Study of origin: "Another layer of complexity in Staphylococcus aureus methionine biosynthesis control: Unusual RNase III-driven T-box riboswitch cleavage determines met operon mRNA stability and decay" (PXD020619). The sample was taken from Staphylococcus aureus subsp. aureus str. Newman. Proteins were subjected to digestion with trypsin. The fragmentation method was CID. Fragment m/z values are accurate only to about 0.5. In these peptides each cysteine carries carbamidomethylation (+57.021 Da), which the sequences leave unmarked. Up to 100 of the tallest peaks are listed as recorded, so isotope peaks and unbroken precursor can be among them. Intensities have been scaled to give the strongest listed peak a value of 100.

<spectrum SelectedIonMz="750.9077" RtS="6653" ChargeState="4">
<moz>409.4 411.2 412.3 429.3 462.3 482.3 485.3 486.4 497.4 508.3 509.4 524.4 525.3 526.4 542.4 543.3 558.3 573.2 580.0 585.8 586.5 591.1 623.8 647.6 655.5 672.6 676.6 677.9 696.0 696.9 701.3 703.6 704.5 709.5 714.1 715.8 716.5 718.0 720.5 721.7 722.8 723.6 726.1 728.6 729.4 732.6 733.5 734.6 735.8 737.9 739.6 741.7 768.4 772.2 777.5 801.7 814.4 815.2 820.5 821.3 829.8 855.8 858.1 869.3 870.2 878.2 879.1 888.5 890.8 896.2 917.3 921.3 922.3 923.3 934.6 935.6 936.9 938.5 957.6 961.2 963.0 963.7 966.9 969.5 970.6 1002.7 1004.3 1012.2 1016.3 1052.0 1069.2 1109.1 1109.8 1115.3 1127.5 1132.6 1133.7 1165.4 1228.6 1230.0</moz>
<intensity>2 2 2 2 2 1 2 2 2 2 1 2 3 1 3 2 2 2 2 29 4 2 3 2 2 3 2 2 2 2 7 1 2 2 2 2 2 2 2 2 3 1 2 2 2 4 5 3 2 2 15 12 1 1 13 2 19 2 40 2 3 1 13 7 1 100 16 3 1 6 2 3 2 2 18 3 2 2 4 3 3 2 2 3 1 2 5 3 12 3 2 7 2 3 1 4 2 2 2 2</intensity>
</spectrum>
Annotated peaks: 429.3 b4, 542.4 b5, 585.8 y16(3+) or y5, 672.6 y6, 739.6 y20(3+), 777.5 y21(3+), 814.4 y22-18(3+), 820.5 y22(3+), 858.1 y23(3+), 878.2 y16(2+), 934.6 y17(2+), 969.5 b9, 970.6 b9 M+1, 1016.3 y18(2+), 1132.6 b10, 1133.7 b10 M+1
Match: LSNNIEINAYIPGIGHNLQEHSVVLVR isolated at M+1 [medium, 70%]; LSNNIEINAYIPGIGHN[+0.9840]LQEHSVVLVR [very low, 10%]; LSNNIEINAYIPGIGHNLQ[+0.9840]EHSVVLVR [very low, 5%]
Protein's organism: Staphylococcus aureus
Measured neutral mass: 2999.602 Da (M+1 peak)